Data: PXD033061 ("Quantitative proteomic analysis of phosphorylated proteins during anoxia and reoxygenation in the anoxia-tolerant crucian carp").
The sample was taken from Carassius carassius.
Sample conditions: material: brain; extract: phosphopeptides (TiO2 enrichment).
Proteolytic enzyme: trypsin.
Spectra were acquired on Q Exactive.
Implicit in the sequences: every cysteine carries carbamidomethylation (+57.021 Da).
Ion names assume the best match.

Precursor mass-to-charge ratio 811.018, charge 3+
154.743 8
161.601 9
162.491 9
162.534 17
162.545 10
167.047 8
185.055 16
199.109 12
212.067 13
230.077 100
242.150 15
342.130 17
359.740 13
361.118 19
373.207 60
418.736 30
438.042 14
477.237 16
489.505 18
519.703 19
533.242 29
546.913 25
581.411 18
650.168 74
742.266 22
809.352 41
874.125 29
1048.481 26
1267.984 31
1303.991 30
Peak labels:
212.067: b2-H2O
230.077: b2
342.130: internal PED
361.118: b3
373.207: y3
533.242: y4
809.352: y6
Top candidate: DNMPEDLYGASSTLQFECPEK [90%]
Bond coverage: 5 of 20
From protein: LOW QUALITY PROTEIN: microtubule-associated protein 1A-like (LOC113106275, A0A6P6PRR7)
Neutral mass: 2430.032 Da
Residues the ladder does not order: D1-N2, P4-Q15, F16-E17, P19-K21